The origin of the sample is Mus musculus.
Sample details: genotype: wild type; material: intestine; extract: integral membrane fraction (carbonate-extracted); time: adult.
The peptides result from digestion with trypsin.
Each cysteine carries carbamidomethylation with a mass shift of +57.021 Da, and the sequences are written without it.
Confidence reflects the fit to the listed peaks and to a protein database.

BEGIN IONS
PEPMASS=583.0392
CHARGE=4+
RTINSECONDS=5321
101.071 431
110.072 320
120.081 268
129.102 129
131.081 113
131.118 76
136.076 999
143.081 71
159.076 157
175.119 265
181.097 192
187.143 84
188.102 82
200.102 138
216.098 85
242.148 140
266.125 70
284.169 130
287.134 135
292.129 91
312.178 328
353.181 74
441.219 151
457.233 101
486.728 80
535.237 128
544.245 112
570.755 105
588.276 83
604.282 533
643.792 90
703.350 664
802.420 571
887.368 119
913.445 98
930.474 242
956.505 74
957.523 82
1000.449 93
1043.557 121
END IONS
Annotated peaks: 175.119 y1, 312.178 y2, 441.219 y3, 604.282 y4, 703.350 y5, 802.420 y6, 930.474 y7, 1043.557 y8, 292.129 b2, 887.368 b7, 1000.449 b8, 544.245 b9++, 643.792 b11++, 913.445 y7-NH3, 457.233 y7-NH3++, 535.237 b9-H2O++, 570.755 b10-H2O++, 131.081 internal SA-CO, 159.076 internal SA, 200.102 internal AQ, 242.148 internal QL, 266.125 internal QH, 287.134 internal SAQ, 101.071 imm Q, 110.072 imm H, 136.076 imm Y
Top hit: YQQHQDSLSAQLQVVYEHR
Certainty: 0.99
Not ruled out: nothing close
Modified residues: none | Chemical formula: C101H153N31O33 | Explained intensity: 81% | Protein: Golgi integral membrane protein 4 (Golim4, Q8BXA1) | Location: 50-68 | Organism: Mus musculus | Observed mass: 2328.128 Da | Order not shown by the fragments: Y1-Q2, Q3-S7, A10-Q11